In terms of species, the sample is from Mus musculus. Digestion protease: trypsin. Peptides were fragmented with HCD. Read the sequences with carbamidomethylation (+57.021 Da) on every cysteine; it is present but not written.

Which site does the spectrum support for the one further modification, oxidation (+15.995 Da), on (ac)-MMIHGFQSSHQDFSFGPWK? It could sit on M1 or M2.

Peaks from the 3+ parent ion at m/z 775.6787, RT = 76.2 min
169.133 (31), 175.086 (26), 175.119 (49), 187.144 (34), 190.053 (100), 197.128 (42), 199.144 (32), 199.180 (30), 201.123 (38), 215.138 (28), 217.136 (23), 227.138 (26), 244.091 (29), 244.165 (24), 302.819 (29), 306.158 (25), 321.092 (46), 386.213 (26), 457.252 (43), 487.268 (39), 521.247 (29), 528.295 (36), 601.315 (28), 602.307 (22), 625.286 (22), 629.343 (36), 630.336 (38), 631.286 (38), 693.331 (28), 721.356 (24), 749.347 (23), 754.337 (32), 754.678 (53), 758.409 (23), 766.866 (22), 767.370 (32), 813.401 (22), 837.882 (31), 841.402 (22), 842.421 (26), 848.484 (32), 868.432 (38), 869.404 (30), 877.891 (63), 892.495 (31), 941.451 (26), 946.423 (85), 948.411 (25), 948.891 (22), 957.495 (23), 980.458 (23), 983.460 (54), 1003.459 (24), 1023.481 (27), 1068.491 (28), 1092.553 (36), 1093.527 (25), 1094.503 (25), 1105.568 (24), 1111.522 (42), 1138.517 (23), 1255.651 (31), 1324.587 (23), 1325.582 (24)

The modified residue is M1: (ac)-M(ox)MIHGFQSSHQDFSFGPWK. The evidence from b1+ at 190.053 and y18++ at 1068.491 fits M1 and not M2.

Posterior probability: 95%
Peak annotations: 190.053 b1+ | 321.092 b2+ | 487.268 y4+ | 631.286 y16+++ | 721.356 y6+ | 868.432 y7+ | 877.891 y15++ | 946.423 y16++ | 948.411 b16++ | 983.460 y8+ | 1068.491 y18++ | 1093.527 y9-H2O+ | 1094.503 y9-NH3+ | 1111.522 y9+